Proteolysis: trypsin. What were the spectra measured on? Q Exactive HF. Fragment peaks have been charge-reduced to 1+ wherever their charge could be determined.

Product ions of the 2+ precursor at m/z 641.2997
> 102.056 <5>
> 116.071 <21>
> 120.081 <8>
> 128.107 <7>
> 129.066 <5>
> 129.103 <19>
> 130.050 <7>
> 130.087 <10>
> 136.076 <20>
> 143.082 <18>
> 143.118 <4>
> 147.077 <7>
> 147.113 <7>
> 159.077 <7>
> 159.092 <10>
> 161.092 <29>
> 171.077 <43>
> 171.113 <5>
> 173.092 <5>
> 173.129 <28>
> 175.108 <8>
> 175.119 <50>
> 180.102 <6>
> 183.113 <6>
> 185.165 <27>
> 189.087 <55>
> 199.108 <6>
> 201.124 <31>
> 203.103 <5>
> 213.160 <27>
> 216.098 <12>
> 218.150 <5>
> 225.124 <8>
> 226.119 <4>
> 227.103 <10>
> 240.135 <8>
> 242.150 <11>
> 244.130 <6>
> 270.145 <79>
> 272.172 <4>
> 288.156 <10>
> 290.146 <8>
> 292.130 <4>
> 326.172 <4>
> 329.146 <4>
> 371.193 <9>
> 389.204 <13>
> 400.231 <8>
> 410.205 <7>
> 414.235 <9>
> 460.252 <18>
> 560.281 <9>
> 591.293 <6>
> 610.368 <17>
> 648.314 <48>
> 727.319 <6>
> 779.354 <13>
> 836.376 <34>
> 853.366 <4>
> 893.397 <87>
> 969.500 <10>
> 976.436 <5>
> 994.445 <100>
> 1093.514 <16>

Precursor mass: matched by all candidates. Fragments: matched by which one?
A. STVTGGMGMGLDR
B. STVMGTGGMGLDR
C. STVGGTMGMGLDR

STVTGGMGMGLDR, listed as A.

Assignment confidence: confident, 99%
Fragment annotation:
* 175.119 = y1
* 290.146 = y2
* 460.252 = y4
* 591.293 = y5
* 648.314 = y6
* 779.354 = y7
* 836.376 = y8
* 893.397 = y9
* 994.445 = y10
* 1093.514 = y11
* 189.087 = b2
* 288.156 = b3
* 389.204 = b4
* 976.436 = y10-H2O
* 171.077 = b2-H2O
* 270.145 = b3-H2O
* 371.193 = b4-H2O
* 161.092 = a2
* 143.118 = int GL-CO
* 159.077 = int TG
* 171.113 = int GL
* 173.129 = int TV-CO
* 183.113 = int TV-H2O
* 201.124 = int TV
* 216.098 = int TGG